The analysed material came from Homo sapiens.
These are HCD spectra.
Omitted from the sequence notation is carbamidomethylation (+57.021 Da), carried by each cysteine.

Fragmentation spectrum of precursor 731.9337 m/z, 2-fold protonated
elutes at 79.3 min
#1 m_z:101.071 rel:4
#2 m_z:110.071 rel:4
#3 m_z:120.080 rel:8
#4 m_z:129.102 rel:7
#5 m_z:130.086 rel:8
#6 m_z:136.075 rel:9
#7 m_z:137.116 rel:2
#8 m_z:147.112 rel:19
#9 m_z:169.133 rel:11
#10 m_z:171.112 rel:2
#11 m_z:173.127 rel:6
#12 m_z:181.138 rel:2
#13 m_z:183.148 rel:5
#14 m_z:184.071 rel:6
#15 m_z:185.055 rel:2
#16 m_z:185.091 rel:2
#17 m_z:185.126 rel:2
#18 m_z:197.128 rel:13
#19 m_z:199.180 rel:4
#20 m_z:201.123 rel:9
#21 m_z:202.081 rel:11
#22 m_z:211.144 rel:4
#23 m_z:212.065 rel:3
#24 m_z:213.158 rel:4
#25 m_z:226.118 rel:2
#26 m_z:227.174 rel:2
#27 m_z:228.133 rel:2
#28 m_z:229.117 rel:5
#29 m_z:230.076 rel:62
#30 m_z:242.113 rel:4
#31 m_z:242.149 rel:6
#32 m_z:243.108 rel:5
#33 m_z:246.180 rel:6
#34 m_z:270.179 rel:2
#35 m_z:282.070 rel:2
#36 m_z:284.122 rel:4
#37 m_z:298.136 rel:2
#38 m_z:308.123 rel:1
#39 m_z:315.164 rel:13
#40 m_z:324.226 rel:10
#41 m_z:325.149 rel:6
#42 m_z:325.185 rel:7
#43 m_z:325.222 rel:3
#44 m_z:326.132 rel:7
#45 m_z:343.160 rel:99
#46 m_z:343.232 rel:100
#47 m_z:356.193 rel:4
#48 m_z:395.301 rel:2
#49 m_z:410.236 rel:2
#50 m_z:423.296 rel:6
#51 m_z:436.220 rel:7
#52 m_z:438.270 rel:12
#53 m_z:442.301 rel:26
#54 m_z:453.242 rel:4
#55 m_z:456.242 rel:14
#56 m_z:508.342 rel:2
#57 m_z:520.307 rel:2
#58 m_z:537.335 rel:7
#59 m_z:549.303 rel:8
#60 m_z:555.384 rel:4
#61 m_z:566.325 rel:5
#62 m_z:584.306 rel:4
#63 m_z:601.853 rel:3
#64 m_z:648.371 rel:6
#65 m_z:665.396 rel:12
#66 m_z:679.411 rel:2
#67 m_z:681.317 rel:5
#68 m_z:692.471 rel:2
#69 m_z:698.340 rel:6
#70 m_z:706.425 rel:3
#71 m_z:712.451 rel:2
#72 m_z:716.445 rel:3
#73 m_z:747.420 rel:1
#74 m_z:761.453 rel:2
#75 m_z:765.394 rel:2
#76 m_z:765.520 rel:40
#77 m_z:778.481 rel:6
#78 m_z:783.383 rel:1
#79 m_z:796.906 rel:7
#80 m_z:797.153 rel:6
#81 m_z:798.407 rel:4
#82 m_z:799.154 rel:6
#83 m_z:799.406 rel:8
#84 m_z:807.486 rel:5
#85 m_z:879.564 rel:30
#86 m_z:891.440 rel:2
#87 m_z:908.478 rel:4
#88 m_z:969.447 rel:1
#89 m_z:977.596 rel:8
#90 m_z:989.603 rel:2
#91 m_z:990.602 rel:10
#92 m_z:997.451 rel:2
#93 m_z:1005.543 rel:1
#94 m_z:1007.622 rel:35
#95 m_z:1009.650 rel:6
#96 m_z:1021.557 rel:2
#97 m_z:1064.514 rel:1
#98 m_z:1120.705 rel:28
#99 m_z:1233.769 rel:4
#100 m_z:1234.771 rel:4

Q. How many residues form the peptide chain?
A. 13 residues in total.

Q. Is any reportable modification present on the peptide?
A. The answer is no.

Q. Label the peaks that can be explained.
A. 147.112 [y1 +K]; 246.180 [y2 +V]; 343.232 [y3 +P]; 442.301 [y4 +V]; 555.384 [y5 +L]; 765.520 [y7 +PL]; 879.564 [y8 +N]; 1007.622 [y9 +Q]; 1120.705 [y10 +L]; 230.076 [b2 +ND]; 343.160 [b3 +L]; 456.242 [b4 +L]; 584.306 [b5 +Q]; 698.340 [b6 +N]; 908.478 [b8 +PL]; 1021.557 [b9 +L]; 129.102 [y1-H2O]; 130.086 [y1-NH3]; 325.222 [y3-H2O]; 990.602 [y9-NH3]; 212.065 [b2-H2O]; 325.149 [b3-H2O]; 326.132 [b3-NH3]; 681.317 [b6-NH3]; 202.081 [a2]; 315.164 [a3]; 169.133 [internal VP-CO]; 183.148 [internal PL-CO]; 197.128 [internal VP]; 199.180 [internal LL-CO]; 201.123 [internal DL-CO]; 211.144 [internal PL]; 213.158 [internal LV]; 227.174 [internal LL]; 229.117 [internal DL]; 242.149 [internal LQ]; 243.108 [internal QN]; 324.226 [internal PLL]; 325.185 [internal NPL]; 356.193 [internal LQN]; 423.296 [internal PLLV]; 438.270 [internal NPLL]; 453.242 [internal LQNP]; 101.071 [imm(Q)]

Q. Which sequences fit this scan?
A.
  NDLLQNPLLVPVK	99%

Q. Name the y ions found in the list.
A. y1, y2, y3, y4, y5, y7, y8, y9 and y10.